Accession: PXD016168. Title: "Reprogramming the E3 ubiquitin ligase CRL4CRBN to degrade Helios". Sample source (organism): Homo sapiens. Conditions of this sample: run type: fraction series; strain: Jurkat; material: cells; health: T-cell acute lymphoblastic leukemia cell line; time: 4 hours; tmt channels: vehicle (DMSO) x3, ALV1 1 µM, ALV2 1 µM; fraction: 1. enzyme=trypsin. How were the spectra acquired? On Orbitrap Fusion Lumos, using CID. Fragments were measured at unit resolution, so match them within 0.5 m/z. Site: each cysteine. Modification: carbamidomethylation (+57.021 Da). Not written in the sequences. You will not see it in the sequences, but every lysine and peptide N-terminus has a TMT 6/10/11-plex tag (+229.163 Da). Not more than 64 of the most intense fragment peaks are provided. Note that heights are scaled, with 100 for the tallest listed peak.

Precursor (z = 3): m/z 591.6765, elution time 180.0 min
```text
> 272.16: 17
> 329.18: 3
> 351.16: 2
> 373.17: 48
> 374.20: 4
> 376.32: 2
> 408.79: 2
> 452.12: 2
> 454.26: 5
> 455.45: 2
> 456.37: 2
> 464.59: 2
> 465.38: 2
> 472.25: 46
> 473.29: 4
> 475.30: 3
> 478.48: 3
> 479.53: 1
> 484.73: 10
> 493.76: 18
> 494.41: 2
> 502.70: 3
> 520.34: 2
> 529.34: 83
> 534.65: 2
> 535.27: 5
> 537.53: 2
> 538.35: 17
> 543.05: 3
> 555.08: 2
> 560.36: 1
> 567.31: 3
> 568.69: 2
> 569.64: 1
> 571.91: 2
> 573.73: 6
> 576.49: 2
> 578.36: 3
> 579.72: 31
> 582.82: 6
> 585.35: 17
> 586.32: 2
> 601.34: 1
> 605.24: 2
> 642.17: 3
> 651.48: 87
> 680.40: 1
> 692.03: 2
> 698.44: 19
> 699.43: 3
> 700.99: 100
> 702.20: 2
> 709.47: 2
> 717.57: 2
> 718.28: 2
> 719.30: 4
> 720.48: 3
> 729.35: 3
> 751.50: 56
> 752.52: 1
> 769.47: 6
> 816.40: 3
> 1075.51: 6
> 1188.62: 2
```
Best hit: GGMLLDSTALLVTPR [very high, 99%]
Formula: C75[13C]4H138N19[15N]O23S
Theoretical neutral mass: 1772.0069 Da
Error: +0.4 ppm
Matched intensity: 81%
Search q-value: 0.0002
Protein match: Synaptojanin-2 (SYNJ2, O15056)
Residues: 498-512
Species: Homo sapiens
Peak identities:
272.16	y2
373.17	y3
472.25	y4
585.35	y5
698.44	y6
769.47	y7
475.30	b3
816.40	b6
502.70	b8 2+
1075.51	b9
538.35	b9 2+
1188.62	b10
651.48	b11 2+
700.99	b12 2+
751.50	b13 2+
454.26	y4-H2O
567.31	y5-H2O
493.76	b8-H2O 2+
529.34	b9-H2O 2+
692.03	b12-H2O 2+
374.20	y3 isotope
455.45	y4-H2O isotope
473.29	y4 isotope
586.32	y5 isotope
699.43	y6 isotope